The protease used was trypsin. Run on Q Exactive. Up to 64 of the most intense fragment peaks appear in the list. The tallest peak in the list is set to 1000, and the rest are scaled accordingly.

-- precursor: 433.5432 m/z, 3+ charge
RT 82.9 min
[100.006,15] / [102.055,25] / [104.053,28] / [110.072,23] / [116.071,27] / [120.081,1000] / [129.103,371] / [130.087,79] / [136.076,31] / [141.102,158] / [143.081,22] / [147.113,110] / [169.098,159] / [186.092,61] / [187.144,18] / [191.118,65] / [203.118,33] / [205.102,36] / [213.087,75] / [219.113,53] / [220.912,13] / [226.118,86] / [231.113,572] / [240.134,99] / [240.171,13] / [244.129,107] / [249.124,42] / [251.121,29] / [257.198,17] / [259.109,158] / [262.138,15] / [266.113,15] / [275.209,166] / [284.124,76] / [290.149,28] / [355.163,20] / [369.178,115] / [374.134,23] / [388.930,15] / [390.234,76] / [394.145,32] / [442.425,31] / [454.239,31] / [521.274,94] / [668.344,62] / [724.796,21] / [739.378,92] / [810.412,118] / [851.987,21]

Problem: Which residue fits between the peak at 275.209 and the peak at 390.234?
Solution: Gap: 115.025 | Match: aspartate (D) | Residue mass: 115.027

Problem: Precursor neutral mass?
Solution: 1297.608 Da, i.e. (m/z − 1.00728) × 3.

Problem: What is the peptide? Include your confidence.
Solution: EFDPAAFMDKK
Conf.: very strong, 99%

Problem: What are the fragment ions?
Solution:
ion	m/z
y1	147.113
y2	275.209
y3	390.234
y4	521.274
y5	668.344
y6	739.378
y7	810.412
y8++	454.239
y1-H2O	129.103
y1-NH3	130.087
y2-H2O	257.198
b2-H2O	259.109
b3-H2O	374.134
a1	102.055
a2	249.124
PA-CO internal	141.102
AA internal	143.081
PA internal	169.098
AF-CO internal	191.118
DP internal	213.087
AF internal	219.113
PAA internal	240.134
DK internal	244.129
DPA internal	284.124
AAF internal	290.149
DPAA internal	355.163
FMD internal	394.145
Imm-M	104.053
Imm-F	120.081